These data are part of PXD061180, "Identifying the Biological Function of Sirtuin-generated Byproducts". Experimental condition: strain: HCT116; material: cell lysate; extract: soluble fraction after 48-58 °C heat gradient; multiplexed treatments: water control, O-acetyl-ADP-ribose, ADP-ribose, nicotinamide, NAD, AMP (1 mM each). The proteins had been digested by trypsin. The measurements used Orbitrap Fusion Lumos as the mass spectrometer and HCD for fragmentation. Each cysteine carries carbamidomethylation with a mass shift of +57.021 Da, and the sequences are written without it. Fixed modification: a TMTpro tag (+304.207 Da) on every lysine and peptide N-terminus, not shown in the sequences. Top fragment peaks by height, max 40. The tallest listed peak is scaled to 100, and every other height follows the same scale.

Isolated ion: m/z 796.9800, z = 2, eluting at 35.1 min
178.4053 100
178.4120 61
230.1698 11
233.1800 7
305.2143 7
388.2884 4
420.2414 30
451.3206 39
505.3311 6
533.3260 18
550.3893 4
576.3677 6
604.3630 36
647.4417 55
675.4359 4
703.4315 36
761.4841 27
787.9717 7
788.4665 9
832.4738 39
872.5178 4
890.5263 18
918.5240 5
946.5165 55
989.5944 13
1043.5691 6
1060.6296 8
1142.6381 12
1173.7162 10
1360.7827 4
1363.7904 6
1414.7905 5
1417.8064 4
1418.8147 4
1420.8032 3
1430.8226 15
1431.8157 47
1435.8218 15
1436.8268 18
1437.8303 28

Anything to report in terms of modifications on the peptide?
None.

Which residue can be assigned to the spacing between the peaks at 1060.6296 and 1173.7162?
Gap of 113.0866 observed, consistent with residue mass 113.0841 for leucine or isoleucine (L/I).

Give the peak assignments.
305.2143 cleaved tag, 420.2414 b1, 451.3206 y1, 505.3311 a2, 533.3260 b2, 550.3893 y2, 576.3677 a3, 604.3630 b3, 647.4417 y3, 675.4359 a4, 703.4315 b4, 761.4841 y4, 787.9717 parent-H2O++, 788.4665 parent-NH3++, 832.4738 b5, 872.5178 y5-H2O, 890.5263 y5, 918.5240 a6, 946.5165 b6, 989.5944 y6, 1043.5691 b7, 1060.6296 y7, 1142.6381 b8, 1173.7162 y8

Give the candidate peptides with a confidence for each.
* DLAVENPVK | high, 99%

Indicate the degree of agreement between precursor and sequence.
theoretical_mz=796.9788; error=+1.5 ppm.

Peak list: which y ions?
y1, y2, y3, y4, y5, y6, y7 and y8.

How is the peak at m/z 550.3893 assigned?
The peak at m/z 550.3893 comes from y2, that is, the last 2 residues (VK), charge 1+.

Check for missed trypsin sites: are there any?
The peptide contains none.